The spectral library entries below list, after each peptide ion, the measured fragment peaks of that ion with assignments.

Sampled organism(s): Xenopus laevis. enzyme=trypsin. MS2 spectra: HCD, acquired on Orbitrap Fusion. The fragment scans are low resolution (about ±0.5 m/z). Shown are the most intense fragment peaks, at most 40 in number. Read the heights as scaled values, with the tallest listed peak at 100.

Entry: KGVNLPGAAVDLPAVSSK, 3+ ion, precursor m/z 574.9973
588.29 <100.00%> y6
808.39 <80.62%> b9
816.39 <55.76%> y8
737.38 <50.24%> b8
589.23 <35.45%> y6 iso1
321.18 <34.99%> y3
1022.59 <34.67%> b11
839.34 <34.38%>
809.45 <33.81%> b9 iso1
512.25 <25.59%> b5
129.13 <24.68%> y1-H2O
136.10 <24.68%>
817.39 <24.44%> y8 iso1
666.29 <23.94%> b7
738.43 <23.73%> b8 iso1
294.71 <23.33%> y6++
701.42 <22.88%> y7
169.07 <19.81%> b2-NH3
230.04 <19.03%>
130.11 <17.21%>
420.25 <16.06%> y4
355.14 <15.75%>
543.32 <15.42%>
887.45 <14.27%>
1023.52 <13.96%> b11 iso1
183.11 <13.43%>
491.27 <13.02%> y5
493.75 <12.60%> y10++
171.07 <12.31%>
720.09 <12.16%> y15++
369.20 <12.09%> b8++
495.17 <11.81%> b5-NH3
201.14 <11.67%>
234.12 <11.60%> y2
244.20 <11.46%>
404.41 <11.05%>
382.29 <10.89%>
268.22 <10.46%> b3-NH3
915.45 <10.28%> y9
780.37 <10.25%>
Chance of being right: 99%

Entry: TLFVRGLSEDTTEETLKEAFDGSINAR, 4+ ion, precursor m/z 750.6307
187.09 <100.00%> a2
929.63 <94.04%>
617.26 <39.04%> y6
223.05 <37.04%>
923.42 <34.25%>
251.03 <29.22%>
215.20 <26.39%> b2
129.07 <23.14%>
879.35 <22.51%> y8
950.40 <21.88%> y9
1079.50 <20.98%> y10
777.25 <20.67%>
1137.50 <20.52%>
732.32 <20.36%> y7
360.11 <18.63%> y3
733.47 <18.63%>
1080.40 <18.41%>
1138.55 <16.22%>
776.03 <15.38%> y14++ or y21+++
942.53 <15.38%> b26+++
1023.44 <15.28%>
892.25 <15.23%>
840.63 <14.86%> y15++ or b15++
188.11 <14.27%>
904.50 <13.90%>
136.07 <13.45%>
831.64 <13.33%>
560.37 <13.10%>
651.84 <13.10%>
905.48 <12.89%>
618.19 <12.79%> y6 iso1
890.86 <12.73%> y16++
175.16 <11.88%> y1
712.24 <11.65%>
880.38 <11.35%> y8 iso1
1207.54 <10.91%> y11
1061.59 <10.87%>
473.29 <10.83%> y4
604.52 <10.63%> y11++
1024.42 <10.00%>
Chance of being right: 99%